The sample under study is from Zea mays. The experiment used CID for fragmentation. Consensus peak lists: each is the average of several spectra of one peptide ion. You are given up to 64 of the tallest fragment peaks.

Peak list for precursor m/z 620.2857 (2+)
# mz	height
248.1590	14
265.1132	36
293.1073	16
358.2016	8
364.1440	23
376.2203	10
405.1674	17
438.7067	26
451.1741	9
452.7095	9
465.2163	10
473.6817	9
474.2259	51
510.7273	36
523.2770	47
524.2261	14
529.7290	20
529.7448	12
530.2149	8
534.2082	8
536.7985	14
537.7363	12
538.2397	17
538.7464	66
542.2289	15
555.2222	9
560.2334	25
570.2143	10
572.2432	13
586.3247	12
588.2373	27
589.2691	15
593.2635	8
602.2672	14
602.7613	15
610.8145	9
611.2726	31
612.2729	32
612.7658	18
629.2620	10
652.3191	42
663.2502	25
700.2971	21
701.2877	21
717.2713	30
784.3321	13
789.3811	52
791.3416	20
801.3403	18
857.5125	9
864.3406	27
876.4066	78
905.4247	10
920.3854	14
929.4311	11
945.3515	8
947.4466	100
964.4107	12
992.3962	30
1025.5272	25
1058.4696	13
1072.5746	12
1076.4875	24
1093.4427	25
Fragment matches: y2 (248.1590) | y3 (376.2203) | y4 (523.2770) | y5 (652.3191) | y6 (789.3811) | y7 (876.4066) | y7²⁺ (438.7067) | y8 (947.4466) | y8²⁺ (474.2259) | y9 (1076.4875) | y9²⁺ (538.7464) | b2 (293.1073) | b3 (364.1440) | b4 (451.1741) | b5 (588.2373) | b6 (717.2713) | b7 (864.3406) | b8 (992.3962) | b9 (1093.4427) | y3-H2O (358.2016) | y8-H2O (929.4311) | y8-H2O²⁺ (465.2163) | y9-H2O (1058.4696) | y9-H2O²⁺ (529.7448) | b5-H2O (570.2143) | a2 (265.1132) | a5 (560.2334) | a8 (964.4107) | prec-H2O²⁺ (611.2726) | int(EFQ) (405.1674) | int(HEFQ) (542.2289)
Rank 1: YEASHEFQTK, probability 99%
Modifications: none | Calculated mass: 1238.5568 Da | Cleavages seen: 9 of 9 | Order taken from the database: none